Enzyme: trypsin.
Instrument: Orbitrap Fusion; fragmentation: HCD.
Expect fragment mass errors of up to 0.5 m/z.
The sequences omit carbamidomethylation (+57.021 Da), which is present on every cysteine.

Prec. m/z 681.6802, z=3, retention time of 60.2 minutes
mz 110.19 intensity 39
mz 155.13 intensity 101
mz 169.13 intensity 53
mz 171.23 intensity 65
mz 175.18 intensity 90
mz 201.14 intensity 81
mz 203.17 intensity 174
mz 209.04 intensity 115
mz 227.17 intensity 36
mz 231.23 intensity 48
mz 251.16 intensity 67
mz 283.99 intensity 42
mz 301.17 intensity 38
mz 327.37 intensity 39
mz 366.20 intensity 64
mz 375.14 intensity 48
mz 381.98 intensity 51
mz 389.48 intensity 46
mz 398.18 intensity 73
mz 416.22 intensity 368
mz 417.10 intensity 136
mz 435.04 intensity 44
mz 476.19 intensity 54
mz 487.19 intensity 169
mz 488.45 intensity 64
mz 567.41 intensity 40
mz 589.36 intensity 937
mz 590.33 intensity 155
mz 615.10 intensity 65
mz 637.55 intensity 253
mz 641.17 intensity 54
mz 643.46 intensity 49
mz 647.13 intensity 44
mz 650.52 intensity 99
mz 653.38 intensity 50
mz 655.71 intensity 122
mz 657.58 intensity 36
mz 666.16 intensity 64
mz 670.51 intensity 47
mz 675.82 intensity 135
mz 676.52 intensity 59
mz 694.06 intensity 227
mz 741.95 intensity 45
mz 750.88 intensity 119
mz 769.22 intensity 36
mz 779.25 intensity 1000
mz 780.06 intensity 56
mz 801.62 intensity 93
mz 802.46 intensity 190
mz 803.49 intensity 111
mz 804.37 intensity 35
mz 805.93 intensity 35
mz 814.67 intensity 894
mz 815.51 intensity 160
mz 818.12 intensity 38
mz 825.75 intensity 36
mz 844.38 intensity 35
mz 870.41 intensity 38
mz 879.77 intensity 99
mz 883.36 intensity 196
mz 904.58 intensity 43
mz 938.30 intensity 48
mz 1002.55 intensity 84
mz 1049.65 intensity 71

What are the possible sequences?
{"DYHAGLIASVIGDRAEAER": "99%"}

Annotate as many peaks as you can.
{"110.19": "imm(H)", "175.18": "y1", "209.04": "b3^2", "251.16": "a2", "375.14": "y3", "398.18": "b3-18", "416.22": "b3", "417.10": "b3+i", "487.19": "b4", "589.36": "y17^3", "637.55": "y12^2", "675.82": "precursor-18^3", "694.06": "y13^2", "750.88": "y14^2", "779.25": "y15^2", "814.67": "y16^2", "870.41": "b17^2", "883.36": "y17^2"}

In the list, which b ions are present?
b3, b4 and b17.

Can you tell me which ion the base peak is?
The peak at m/z 779.25 is assigned to y15^2, which represents the last 15 residues (GLIASVIGDRAEAER), charge 2+.

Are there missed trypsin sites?
No cut occurred after R14, so the count is 1.